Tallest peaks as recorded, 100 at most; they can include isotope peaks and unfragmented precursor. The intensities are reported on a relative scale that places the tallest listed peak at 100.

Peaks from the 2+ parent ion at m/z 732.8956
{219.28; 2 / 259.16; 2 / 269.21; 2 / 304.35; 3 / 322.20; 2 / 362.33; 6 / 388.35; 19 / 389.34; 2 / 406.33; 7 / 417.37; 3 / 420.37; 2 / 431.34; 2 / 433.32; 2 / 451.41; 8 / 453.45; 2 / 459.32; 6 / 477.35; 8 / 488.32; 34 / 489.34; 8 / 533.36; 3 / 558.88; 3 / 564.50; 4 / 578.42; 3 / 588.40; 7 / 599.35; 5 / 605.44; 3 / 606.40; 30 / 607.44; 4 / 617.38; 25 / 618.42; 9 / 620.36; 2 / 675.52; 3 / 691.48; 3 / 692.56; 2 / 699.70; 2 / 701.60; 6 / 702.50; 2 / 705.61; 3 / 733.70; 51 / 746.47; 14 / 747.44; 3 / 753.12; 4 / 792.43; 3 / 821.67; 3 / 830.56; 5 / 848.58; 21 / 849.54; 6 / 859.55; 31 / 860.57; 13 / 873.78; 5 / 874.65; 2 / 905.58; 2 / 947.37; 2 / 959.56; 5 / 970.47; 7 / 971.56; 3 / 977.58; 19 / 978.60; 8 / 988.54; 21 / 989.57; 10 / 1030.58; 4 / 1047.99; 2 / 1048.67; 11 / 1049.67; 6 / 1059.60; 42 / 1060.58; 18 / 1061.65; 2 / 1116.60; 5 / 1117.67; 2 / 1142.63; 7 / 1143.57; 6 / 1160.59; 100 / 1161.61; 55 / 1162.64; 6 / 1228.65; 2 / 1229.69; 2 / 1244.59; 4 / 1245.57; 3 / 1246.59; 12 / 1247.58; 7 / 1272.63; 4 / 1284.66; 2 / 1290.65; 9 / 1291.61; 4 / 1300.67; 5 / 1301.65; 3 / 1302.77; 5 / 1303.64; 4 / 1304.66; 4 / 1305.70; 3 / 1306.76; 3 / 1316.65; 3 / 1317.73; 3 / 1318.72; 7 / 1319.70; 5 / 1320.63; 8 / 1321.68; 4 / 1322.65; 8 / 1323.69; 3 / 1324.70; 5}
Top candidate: [iTRAQ8plex]-TAELEEALER
Confidence in the match: 0.99
Competing matches: none close
Molecular formula: C55[13C]7H105N16[15N]O23
Calculated monoisotopic mass: 1463.7774 Da
Mass error: -0.5 ppm
Bond coverage: 9 of 9
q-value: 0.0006
Explained peaks:
y9+	1059.60
y4+	488.32
y7+	859.55
b3+	606.40
y5+	617.38
b5+	848.58
y8+	988.54
b6+	977.58
y9+ iso1	1060.58
y6+	746.47
y7+ iso1	860.57
b7+	1048.67
y8+ iso1	989.57
b9+	1290.65
y5+ iso1	618.42
b6+ iso1	978.60
y4+ iso1	489.34
b2+	477.35
y8-H2O+	970.47
b1+	406.33
b3-H2O+	588.40
b7+ iso1	1049.67
b5+ iso1	849.54
b2-H2O+	459.32
b6-H2O+	959.56
b5-H2O+	830.56
y5-H2O+	599.35
b9-H2O+	1272.63
b3+ iso1	607.44
b7-H2O+	1030.58
b9+ iso1	1291.61
y6+ iso1	747.44
y3+	417.37
y2+	304.35
a4+	691.48
a3+	578.42

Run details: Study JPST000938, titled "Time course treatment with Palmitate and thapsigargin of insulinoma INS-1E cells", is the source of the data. Sample origin: Rattus rattus. The sample: material: INS-1E insulinoma cells; strain: INS-1E. Proteolytic enzyme: trypsin. For these measurements the instrument was LTQ Orbitrap Velos and fragmentation was done by CID. MS2 resolution: low (0.5 m/z tolerance).